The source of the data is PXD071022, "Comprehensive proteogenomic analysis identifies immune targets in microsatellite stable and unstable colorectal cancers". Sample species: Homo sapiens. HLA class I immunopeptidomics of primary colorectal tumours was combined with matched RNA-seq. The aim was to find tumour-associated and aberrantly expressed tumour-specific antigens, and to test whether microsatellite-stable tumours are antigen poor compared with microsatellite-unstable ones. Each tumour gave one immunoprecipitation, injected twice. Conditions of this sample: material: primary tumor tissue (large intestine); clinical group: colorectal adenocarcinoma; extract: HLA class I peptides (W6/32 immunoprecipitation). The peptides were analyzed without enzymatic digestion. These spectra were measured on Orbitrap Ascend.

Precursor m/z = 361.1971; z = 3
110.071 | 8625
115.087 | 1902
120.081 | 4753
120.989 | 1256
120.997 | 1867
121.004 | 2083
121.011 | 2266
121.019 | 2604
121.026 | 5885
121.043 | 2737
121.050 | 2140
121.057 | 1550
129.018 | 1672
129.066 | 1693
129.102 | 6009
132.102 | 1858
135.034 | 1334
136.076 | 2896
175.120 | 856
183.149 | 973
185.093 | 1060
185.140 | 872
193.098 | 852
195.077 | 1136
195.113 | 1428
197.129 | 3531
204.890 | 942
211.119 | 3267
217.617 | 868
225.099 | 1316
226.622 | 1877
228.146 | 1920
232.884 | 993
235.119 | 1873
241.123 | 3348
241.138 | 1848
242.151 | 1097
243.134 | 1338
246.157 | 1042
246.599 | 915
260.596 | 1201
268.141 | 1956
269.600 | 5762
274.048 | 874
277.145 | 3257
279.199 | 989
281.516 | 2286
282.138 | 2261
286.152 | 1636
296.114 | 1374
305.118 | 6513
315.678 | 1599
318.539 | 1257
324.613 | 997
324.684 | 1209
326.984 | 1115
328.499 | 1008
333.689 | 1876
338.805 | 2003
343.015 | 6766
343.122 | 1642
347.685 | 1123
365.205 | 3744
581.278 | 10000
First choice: ARHSEIQQL
Match confidence: 99%
Theoretical neutral mass: 1080.5676 Da | Share of listed intensity explained: 26% | Cleavages seen: 6 of 8 | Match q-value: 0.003 | Order not fixed by the main ion series: A1-R2
Identified fragments:
110.071 | 8625 (H immonium)
115.087 | 1902 (n/a)
120.081 | 4753 (n/a)
120.989 | 1256 (n/a)
120.997 | 1867 (n/a)
121.004 | 2083 (n/a)
121.011 | 2266 (n/a)
121.019 | 2604 (n/a)
121.026 | 5885 (n/a)
121.043 | 2737 (n/a)
121.050 | 2140 (n/a)
121.057 | 1550 (n/a)
129.018 | 1672 (n/a)
129.066 | 1693 (n/a)
129.102 | 6009 (n/a)
132.102 | 1858 (y1)
135.034 | 1334 (n/a)
136.076 | 2896 (n/a)
175.120 | 856 (n/a)
183.149 | 973 (n/a)
185.093 | 1060 (n/a)
185.140 | 872 (n/a)
193.098 | 852 (n/a)
195.077 | 1136 (n/a)
195.113 | 1428 (n/a)
197.129 | 3531 (n/a)
204.890 | 942 (n/a)
211.119 | 3267 (b2-NH3)
217.617 | 868 (b4-H2O^2+)
225.099 | 1316 (n/a)
226.622 | 1877 (b4^2+)
228.146 | 1920 (b2)
232.884 | 993 (n/a)
235.119 | 1873 (n/a)
241.123 | 3348 (n/a)
241.138 | 1848 (n/a)
242.151 | 1097 (y2-H2O)
243.134 | 1338 (y2-NH3)
246.157 | 1042 (n/a)
246.599 | 915 (n/a)
260.596 | 1201 (n/a)
268.141 | 1956 (n/a)
269.600 | 5762 (n/a)
274.048 | 874 (n/a)
277.145 | 3257 (n/a)
279.199 | 989 (n/a)
281.516 | 2286 (n/a)
282.138 | 2261 (b5-H2O^2+)
286.152 | 1636 (n/a)
296.114 | 1374 (n/a)
305.118 | 6513 (n/a)
315.678 | 1599 (n/a)
318.539 | 1257 (n/a)
324.613 | 997 (n/a)
324.684 | 1209 (n/a)
326.984 | 1115 (n/a)
328.499 | 1008 (n/a)
333.689 | 1876 (n/a)
338.805 | 2003 (n/a)
343.015 | 6766 (n/a)
343.122 | 1642 (n/a)
347.685 | 1123 (b6^2+)
365.205 | 3744 (b3)
581.278 | 10000 (b5)